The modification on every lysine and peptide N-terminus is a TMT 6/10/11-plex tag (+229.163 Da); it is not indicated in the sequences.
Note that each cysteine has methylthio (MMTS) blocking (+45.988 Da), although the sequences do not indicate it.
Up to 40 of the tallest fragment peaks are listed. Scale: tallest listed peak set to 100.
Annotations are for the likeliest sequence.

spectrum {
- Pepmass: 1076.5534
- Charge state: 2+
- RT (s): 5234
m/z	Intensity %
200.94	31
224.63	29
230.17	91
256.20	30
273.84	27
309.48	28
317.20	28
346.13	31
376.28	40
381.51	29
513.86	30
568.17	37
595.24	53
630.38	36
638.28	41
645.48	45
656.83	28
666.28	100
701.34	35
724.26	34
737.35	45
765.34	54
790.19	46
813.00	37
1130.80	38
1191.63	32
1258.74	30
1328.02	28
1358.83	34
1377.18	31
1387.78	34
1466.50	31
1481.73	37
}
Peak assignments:
666.28 b4
230.17 whole tag
765.34 b5
595.24 b3
737.35 a5
638.28 a4
376.28 y1
1191.63 y8
346.13 int(PVC)
317.20 b1
Peptide candidates:
- SCEAVPVCLPLDLDK (probable)
Modifications: only the fixed ones | Monoisotopic mass: 2151.0854 Da | Precursor mass error: +3.2 ppm | Matched intensity: 40% | Cleavages seen: 6 of 14 | Source protein: Vitamin K-dependent protein S (PROS1, P98118) | Location: 252-266 | Neutral mass: 2151.092 Da | Stretches of unproven order: C2-E3, P6-V7, C8-D14

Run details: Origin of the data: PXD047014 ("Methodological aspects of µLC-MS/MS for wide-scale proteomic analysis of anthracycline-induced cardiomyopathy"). The analysed material came from Oryctolagus cuniculus. Peptides were generated by digestion with trypsin. Fragmentation was carried out by HCD, with Q Exactive as the instrument.